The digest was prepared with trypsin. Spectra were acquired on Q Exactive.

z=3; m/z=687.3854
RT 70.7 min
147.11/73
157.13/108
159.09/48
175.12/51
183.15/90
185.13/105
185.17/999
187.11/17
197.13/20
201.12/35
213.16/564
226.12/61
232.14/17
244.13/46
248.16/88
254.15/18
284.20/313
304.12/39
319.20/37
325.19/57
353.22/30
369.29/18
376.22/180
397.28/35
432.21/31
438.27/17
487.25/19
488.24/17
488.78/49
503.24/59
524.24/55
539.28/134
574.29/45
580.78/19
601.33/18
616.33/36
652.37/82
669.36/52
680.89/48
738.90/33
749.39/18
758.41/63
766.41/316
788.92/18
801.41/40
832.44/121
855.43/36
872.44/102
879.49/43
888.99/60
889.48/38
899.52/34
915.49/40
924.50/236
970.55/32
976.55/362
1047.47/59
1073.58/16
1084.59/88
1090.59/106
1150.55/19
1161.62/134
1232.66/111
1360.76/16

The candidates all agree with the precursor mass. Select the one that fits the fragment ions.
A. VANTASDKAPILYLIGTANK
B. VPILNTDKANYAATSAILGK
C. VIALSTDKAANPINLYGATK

Option: C; peptide: VIALSTDKAANPINLYGATK.

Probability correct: 99%
Fragment matches:
* 147.11 = y1
* 157.13 = internal-IA-CO
* 185.13 = internal-IA
* 185.17 = a2
* 201.12 = internal-LS
* 213.16 = b2
* 244.13 = internal-DK
* 248.16 = y2
* 284.20 = b3
* 304.12 = internal-STD
* 319.20 = y3
* 325.19 = internal-NPI
* 369.29 = a4
* 376.22 = y4
* 397.28 = b4
* 432.21 = internal-STDK
* 438.27 = internal-PINL
* 488.78 = y9 2+
* 539.28 = y5
* 652.37 = y6
* 680.89 = y13 2+
* 749.39 = y7-NH3
* 766.41 = y7
* 788.92 = y15 2+
* 832.44 = y16 2+
* 879.49 = y8
* 888.99 = y17 2+
* 899.52 = b9
* 915.49 = y18-H2O 2+
* 924.50 = y18 2+
* 970.55 = b10
* 976.55 = y9
* 1084.59 = b11
* 1090.59 = y10
* 1161.62 = y11
* 1232.66 = y12
* 1360.76 = y13